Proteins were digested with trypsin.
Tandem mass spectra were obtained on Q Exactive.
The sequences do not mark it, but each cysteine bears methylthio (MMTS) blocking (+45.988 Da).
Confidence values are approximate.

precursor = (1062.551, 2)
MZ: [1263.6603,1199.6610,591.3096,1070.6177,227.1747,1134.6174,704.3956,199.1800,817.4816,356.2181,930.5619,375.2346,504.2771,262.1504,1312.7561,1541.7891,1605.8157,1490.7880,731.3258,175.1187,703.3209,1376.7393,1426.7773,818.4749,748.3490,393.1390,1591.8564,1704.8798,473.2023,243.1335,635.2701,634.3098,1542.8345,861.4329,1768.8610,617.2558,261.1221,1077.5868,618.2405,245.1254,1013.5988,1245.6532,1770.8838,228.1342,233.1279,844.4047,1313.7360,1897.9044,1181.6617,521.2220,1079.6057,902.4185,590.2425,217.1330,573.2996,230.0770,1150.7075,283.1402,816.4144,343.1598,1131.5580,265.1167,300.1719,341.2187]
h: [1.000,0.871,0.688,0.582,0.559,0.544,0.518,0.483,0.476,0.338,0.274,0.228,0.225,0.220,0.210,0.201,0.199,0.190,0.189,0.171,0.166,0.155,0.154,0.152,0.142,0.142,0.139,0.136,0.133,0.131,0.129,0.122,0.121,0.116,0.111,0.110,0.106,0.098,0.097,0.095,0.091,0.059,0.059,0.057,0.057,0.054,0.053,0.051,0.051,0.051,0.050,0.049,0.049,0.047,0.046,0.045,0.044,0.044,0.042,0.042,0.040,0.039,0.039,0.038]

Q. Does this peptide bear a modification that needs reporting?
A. Yes, it has oxidation on M10.

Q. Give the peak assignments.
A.
175.12  y1
262.15  y2
375.23  y3
504.28  y4
591.31  y5
704.40  y6
817.48  y7
930.56  y8
1077.59  y9
1134.62  y10
1263.66  y11
1376.74  y12
1490.79  y13
1605.82  y14
1768.86  y15
1897.90  y16
227.17  b2
356.22  b3
634.31  b5
748.35  b6
861.43  b7
245.13  y2-17
573.30  y5-18
1013.60  y9-64
1070.62  y10-64
1199.66  y11-64
1245.65  y11-18
1704.88  y15-64
731.33  b6-17
844.40  b7-17
199.18  a2
228.13  NI internal
230.08  DN internal
243.13  LE internal
343.16  DNI internal
393.14  YDN internal
521.22  LEYD internal

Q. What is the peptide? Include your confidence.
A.
- LLEYDNIEGM[+15.9949]ILLSELSR	99%

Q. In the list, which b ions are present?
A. b2, b3, b5, b6 and b7.

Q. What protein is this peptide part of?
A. Eukaryotic translation initiation factor 2 subunit alpha (SUI2, P20459), residues 36 to 53.

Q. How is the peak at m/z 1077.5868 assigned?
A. Assignment for m/z 1077.5868: y9, i.e. the last 9 residues (MILLSELSR), charge 1+.

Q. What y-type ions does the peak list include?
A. y1, y2, y3, y4, y5, y6, y7, y8, y9, y10, y11, y12, y13, y14, y15 and y16.